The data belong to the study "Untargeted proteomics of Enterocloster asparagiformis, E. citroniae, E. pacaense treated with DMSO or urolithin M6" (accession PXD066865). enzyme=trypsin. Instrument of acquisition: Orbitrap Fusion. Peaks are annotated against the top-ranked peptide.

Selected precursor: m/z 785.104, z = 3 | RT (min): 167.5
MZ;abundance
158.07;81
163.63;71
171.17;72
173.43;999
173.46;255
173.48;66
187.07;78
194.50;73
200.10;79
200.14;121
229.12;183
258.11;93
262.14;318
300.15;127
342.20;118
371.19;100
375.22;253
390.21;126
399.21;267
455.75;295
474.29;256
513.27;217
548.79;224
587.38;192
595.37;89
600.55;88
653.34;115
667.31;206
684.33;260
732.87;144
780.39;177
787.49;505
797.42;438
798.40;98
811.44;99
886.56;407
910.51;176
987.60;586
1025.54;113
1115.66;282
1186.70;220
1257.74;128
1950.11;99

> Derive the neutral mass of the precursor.
2352.290 Da, from (m/z − 1.00728) × 3.

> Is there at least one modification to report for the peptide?
The answer is no.

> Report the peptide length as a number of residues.
22 residues in total.

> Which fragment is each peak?
262.14 [y2 +DK], 375.22 [y3 +I], 474.29 [y4 +V], 587.38 [y5 +L], 787.49 [y7 +SL], 886.56 [y8 +V], 987.60 [y9 +T], 1115.66 [y10 +Q], 1186.70 [y11 +A], 1257.74 [y12 +A], 684.33 [b6], 797.42 [b7 +L], 910.51 [b8 +I], 1025.54 [b9 +D], 667.31 [b6-NH3], 780.39 [b7-NH3], 200.14 [a2], 187.07 [int. DA], 200.10 [int. QA], 229.12 [int. VE], 258.11 [int. EQ], 300.15 [int. IDA], 342.20 [int. LID], 371.19 [int. IDAA]

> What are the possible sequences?
QVEQQALIDAAAQTVSLLVIDK
Confidence in the match: 0.99
Also possible: nothing close

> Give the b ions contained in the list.
b6, b7, b8 and b9.